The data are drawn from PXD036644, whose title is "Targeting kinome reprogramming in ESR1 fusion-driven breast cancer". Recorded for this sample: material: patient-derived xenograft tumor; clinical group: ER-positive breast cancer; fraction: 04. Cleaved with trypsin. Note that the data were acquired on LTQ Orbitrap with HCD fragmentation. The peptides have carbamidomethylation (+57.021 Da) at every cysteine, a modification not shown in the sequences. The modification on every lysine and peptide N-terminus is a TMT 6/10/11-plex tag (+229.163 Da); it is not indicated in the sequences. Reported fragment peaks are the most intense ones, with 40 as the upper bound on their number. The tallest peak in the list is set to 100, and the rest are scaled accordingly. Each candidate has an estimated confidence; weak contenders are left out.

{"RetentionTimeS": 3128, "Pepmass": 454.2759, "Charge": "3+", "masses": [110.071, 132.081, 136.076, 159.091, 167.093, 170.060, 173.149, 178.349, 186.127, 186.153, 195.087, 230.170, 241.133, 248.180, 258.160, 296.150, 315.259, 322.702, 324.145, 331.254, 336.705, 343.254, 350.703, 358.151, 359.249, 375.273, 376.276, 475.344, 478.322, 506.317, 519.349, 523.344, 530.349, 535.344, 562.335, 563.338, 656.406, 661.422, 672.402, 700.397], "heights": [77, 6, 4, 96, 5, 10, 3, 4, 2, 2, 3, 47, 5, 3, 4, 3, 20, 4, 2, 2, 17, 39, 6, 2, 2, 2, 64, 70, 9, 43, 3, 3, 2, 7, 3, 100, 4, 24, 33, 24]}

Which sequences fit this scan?
LYGHWVK
Confidence: good
Other candidates: IYGHWVK (speculative)

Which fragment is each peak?
- 110.07: imm H
- 136.08: imm Y
- 159.09: imm W
- 167.09: internal GH-CO
- 195.09: internal GH
- 230.17: whole tag
- 296.15: internal HW-CO
- 315.26: a1
- 322.70: y3-NH3++
- 324.15: internal HW
- 343.25: b1
- 350.70: b4++
- 358.15: internal YGH
- 359.25: y1-NH3
- 376.28: y1
- 475.34: y2
- 478.32: a2
- 506.32: b2
- 535.34: a3
- 563.34: b3
- 661.42: y3
- 672.40: a4
- 700.40: b4

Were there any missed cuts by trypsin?
The peptide contains none.

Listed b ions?
b1, b2, b3 and b4.

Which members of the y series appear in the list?
y1, y2 and y3.

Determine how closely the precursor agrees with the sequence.
The theoretical value, m/z 454.2762, yields a relative error of -0.7 ppm.